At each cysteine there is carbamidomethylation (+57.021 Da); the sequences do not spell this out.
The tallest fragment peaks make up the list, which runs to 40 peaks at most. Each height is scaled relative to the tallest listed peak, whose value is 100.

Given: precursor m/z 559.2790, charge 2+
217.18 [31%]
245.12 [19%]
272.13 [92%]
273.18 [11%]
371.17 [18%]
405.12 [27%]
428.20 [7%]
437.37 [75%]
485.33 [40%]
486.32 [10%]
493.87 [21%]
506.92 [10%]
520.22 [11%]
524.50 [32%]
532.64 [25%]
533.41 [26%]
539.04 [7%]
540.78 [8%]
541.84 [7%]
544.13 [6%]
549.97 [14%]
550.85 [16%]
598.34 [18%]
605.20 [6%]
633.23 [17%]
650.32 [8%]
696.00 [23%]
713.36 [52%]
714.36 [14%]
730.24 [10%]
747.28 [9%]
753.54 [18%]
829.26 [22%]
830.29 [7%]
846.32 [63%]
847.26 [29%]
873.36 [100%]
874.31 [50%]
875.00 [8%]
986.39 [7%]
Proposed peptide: MLCDINVPR
Probability: 99%
Could also be: none close
Modifications: only the fixed ones
Formula: C46H80N14O14S2
Matched intensity: 77%
From protein: Propanediol dehydratase (pduC, A0AAC9QSZ4)
Position in protein: 90-98
Species: Eubacterium limosum
Measured neutral mass: 1116.543 Da
What each peak is: 217.18 = a_2 | 245.12 = b_2 | 272.13 = y_2 | 371.17 = y_3 | 405.12 = b_3 | 428.20 = y_7-H2O^2+ | 437.37 = y_7^2+ | 485.33 = y_4 | 486.32 = y_4 isotope | 493.87 = y_8^2+ | 520.22 = b_4 | 598.34 = y_5 | 605.20 = a_5 | 633.23 = b_5 | 713.36 = y_6 | 714.36 = y_6 isotope | 730.24 = b_6-NH3 | 747.28 = b_6 | 829.26 = b_7-NH3 | 830.29 = b_7-NH3 isotope | 846.32 = b_7 | 847.26 = b_7 isotope | 873.36 = y_7 | 874.31 = y_7 isotope | 986.39 = y_8

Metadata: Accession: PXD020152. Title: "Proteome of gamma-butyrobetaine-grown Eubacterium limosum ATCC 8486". Taxon: Eubacterium limosum. Sample details: strain: ATCC 8486; genome: CP019962.1; material: cells; treatment: gamma-butyrobetaine as growth substrate; dose: 50 mM; medium: defined anaerobic low salt medium. Protease: trypsin. The instrument was Orbitrap Fusion. Fragment tolerance: 0.5 m/z.